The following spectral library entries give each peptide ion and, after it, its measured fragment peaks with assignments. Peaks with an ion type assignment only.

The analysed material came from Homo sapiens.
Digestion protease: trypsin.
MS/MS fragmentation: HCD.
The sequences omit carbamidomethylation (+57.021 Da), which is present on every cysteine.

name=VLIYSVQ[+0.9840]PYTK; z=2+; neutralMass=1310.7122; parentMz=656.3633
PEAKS
#1 (129.10,25) y(1)-H2O
#2 (136.08,152) Y immonium
#3 (147.11,27) y(1)
#4 (159.11,15) internal-SV-CO
#5 (185.16,671) a(2)
#6 (187.11,21) internal-SV
#7 (199.18,65) internal-LI-CO
#8 (213.16,999) b(2)
#9 (227.17,42) internal-LI
#10 (229.12,17) internal-VQ[+0.9840]
#11 (230.15,32) y(2)-H2O
#12 (233.13,35) internal-PY-CO
#13 (248.16,110) y(2)
#14 (249.16,222) internal-IY-CO
#15 (251.10,33) internal-YS
#16 (261.12,40) internal-PY
#17 (277.15,83) internal-IY
#18 (316.15,17) internal-SVQ[+0.9840]
#19 (326.24,164) b(3)
#20 (332.16,41) internal-YSV-H2O
#21 (344.16,18) internal-PYT-H2O
#22 (346.18,19) internal-IYS-H2O
#23 (350.17,15) internal-YSV
#24 (362.17,77) internal-PYT
#25 (364.19,29) internal-IYS
#26 (390.24,13) internal-LIY
#27 (411.22,38) y(3)
#28 (463.25,15) internal-IYSV
#29 (479.22,30) internal-YSVQ[+0.9840]
#30 (490.26,52) y(4)-H2O
#31 (493.74,14) y(8)^2
#32 (508.28,847) y(4)
#33 (541.28,29) y(9)-H2O^2
#34 (619.31,133) y(5)-H2O
#35 (637.32,125) y(5)
#36 (736.39,153) y(6)
#37 (805.41,23) y(7)-H2O
#38 (823.42,660) y(7)
#39 (968.47,56) y(8)-H2O
#40 (986.48,859) y(8)
#41 (1081.56,20) y(9)-H2O
#42 (1099.57,435) y(9)
#43 (1212.65,28) y(10)
Confidence in the match: very high, 99%

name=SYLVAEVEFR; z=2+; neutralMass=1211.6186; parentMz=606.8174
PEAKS
#1 (102.06,26) E immonium
#2 (112.09,17) R-NH3 immonium
#3 (120.08,154) F immonium
#4 (136.08,211) Y immonium
#5 (143.12,22) internal-VA-CO
#6 (158.09,57) y(1)-NH3
#7 (171.11,31) internal-VA
#8 (175.12,141) y(1)
#9 (185.17,133) internal-LV-CO
#10 (201.09,51) internal-AE
#11 (201.12,72) internal-EV-CO
#12 (213.16,58) internal-LV
#13 (223.11,999) a(2)
#14 (229.12,55) internal-EV
#15 (249.12,15) internal-EF-CO
#16 (249.16,30) internal-YL-CO
#17 (251.10,687) b(2)
#18 (277.12,19) internal-EF
#19 (277.15,30) internal-YL
#20 (300.16,70) internal-VAE
#21 (305.16,86) y(2)-NH3
#22 (322.19,287) y(2)
#23 (346.17,17) b(3)-H2O
#24 (358.16,16) internal-EVE
#25 (364.19,180) b(3)
#26 (413.24,17) internal-LVAE
#27 (429.20,32) internal-AEVE
#28 (434.20,22) y(3)-NH3
#29 (451.23,42) y(3)
#30 (463.26,13) b(4)
#31 (533.27,18) y(4)-NH3
#32 (550.30,173) y(4)
#33 (661.33,27) y(5)-H2O
#34 (662.32,14) y(5)-NH3
#35 (679.34,147) y(5)
#36 (733.35,12) y(6)-NH3
#37 (750.38,627) y(6)
#38 (849.45,413) y(7)
#39 (962.53,223) y(8)
Confidence in the match: very high, 99%

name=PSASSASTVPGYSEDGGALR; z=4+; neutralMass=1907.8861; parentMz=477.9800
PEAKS
#1 (127.09,112) internal-PG-CO
#2 (136.08,707) Y immonium
#3 (155.08,454) internal-PG
#4 (167.08,381) b(2)-H2O
#5 (175.12,476) y(1)
#6 (217.08,58) internal-SE
#7 (271.18,92) y(2)-NH3
#8 (288.20,388) y(2)
#9 (318.14,196) internal-PGY
#10 (325.15,99) b(4)-H2O
#11 (343.16,107) b(4)
#12 (359.24,264) y(3)
#13 (416.26,336) y(4)
#14 (430.19,93) b(5)
#15 (473.28,999) y(5)
#16 (561.26,91) y(11)^2
#17 (561.77,107) y(11)^2+i
#18 (588.31,414) y(6)
#19 (671.30,102) b(8)-H2O
#20 (717.36,232) y(7)
#21 (804.38,350) y(8)
#22 (967.45,282) y(9)
#23 (1024.47,279) y(10)
Confidence in the match: very high, 99%